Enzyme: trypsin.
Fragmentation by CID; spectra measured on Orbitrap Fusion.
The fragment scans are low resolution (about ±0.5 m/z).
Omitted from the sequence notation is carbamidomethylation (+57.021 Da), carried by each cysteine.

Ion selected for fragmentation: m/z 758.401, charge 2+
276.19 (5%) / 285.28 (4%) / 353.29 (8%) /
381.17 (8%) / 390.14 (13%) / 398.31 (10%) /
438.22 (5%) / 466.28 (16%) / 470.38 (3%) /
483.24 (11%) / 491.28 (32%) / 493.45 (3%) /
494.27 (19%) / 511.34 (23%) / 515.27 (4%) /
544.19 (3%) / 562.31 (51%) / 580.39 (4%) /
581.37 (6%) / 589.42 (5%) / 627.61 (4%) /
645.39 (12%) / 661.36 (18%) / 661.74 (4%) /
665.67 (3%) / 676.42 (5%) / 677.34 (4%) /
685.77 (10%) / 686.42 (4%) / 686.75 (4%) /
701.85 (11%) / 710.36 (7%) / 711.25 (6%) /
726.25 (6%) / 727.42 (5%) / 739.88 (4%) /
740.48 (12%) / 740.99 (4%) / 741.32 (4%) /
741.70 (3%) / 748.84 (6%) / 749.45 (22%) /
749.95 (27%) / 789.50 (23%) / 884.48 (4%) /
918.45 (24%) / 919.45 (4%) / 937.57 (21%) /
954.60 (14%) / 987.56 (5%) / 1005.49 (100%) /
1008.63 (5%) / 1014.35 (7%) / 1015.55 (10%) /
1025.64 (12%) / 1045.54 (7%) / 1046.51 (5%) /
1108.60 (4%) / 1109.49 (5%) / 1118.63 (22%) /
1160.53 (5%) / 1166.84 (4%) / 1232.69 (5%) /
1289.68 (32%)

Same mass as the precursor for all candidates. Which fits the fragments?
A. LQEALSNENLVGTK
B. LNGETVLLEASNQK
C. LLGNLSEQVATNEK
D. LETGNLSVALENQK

Select C (LLGNLSEQVATNEK).

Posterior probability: 0.99
Labelled peaks: y2 276.19, b4-NH3 381.17, y3 390.14, b4 398.31, y4 491.28, b5-H2O 493.45, b5-NH3 or y9-H2O++ 494.27, b5 511.34, y5 562.31, b6-H2O 580.39, b6-NH3 581.37, y12++ 645.39, y6 661.36, y13++ 701.85, b7-NH3 710.36, b7 727.42, parent-H2O++ 749.45, y7 789.50, y8 918.45, y8 iso1 919.45, b9-NH3 937.57, b9 954.60, y9-H2O 987.56, y9 1005.49, b10-NH3 1008.63, b10 1025.64, b11-H2O 1108.60, y10 1118.63, y11 1232.69, y12 1289.68